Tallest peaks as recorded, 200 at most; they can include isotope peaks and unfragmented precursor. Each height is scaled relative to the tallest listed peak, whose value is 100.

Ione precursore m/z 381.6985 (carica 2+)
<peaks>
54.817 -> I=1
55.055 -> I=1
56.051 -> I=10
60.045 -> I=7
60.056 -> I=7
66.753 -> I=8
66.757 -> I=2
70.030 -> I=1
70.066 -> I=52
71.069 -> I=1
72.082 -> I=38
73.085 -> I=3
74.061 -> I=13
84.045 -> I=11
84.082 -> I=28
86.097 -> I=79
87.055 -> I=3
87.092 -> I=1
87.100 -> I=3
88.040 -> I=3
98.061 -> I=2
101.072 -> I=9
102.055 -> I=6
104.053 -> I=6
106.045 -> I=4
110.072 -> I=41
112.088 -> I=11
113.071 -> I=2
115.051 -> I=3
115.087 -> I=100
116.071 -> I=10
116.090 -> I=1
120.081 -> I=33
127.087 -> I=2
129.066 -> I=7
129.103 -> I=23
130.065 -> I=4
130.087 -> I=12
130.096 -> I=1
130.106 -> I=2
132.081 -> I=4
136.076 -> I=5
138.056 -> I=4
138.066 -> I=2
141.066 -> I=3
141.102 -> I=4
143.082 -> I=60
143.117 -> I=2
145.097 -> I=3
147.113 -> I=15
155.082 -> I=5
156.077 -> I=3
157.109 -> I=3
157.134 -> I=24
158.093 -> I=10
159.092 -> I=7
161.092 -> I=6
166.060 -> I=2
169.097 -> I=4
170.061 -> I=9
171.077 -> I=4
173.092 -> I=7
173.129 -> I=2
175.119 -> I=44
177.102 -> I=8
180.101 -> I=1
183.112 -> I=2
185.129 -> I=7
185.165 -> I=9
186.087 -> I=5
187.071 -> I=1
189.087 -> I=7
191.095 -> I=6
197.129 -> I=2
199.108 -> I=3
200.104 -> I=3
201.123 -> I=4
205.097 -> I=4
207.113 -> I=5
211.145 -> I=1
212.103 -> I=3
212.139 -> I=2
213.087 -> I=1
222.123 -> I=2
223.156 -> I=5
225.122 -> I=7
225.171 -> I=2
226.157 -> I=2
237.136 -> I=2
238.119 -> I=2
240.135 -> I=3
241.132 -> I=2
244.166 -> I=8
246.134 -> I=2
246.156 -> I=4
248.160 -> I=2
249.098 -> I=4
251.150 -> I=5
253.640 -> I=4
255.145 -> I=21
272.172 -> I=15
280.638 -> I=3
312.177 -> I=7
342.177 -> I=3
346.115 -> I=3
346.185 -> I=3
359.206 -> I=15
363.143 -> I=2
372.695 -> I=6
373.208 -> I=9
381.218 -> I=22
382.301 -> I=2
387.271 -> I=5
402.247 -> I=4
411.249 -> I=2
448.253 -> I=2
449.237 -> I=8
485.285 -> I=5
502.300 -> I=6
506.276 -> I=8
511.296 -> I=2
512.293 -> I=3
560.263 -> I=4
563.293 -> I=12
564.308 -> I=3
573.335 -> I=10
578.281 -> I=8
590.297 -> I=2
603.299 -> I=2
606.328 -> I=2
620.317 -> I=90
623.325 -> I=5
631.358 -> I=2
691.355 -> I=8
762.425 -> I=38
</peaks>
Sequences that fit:
  AAGGFSPR (high)
Modified residues: none; Calculated monoisotopic mass: 761.3820 Da; Matched intensity: 44%; Bonds covered: 7 of 7; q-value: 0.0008; Protein: N-acetylglucosaminyl-diphospho-decaprenol L-rhamnosyltransferase (wbbL2, A0ABY3YWM8); Organism: Streptomyces rimosus; Precursor neutral mass: 761.382 Da; Order not shown by the fragments: none
Marked peaks: a2 115.09 | y6 620.32 | b2 143.08 | immonium P 70.07 | y1 175.12 | immonium F 120.08 | y2-NH3 255.15 | y3 359.21 | y2 272.17 | y5 563.29 | immonium R-NH3 112.09 | y1-NH3 158.09 | int(AG-CO) 101.07 | y7 691.36 | y4 506.28 | int(GF-CO) 177.10 | int(AG) 129.07 | immonium S 60.05 | precursor-H2O²⁺ 372.70 | int(AGG) 186.09 | y4²⁺ 253.64 | int(GF) 205.10 | y7²⁺ 346.19 | int(GG-CO) 87.06 | y1-H2O 157.11 | int(GG) 115.05 | b3 200.10 | y3-NH3 342.18 | immonium P 13C 71.07 | a2 13C 116.09

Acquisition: Organism(s): Streptomyces rimosus subsp. rimosus. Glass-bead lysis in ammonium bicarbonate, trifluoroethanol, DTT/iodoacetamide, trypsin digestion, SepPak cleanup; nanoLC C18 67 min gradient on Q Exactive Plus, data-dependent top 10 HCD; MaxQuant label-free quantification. Proteins were subjected to digestion with trypsin. The software merged each recognised isotope cluster into one peak at charge 1.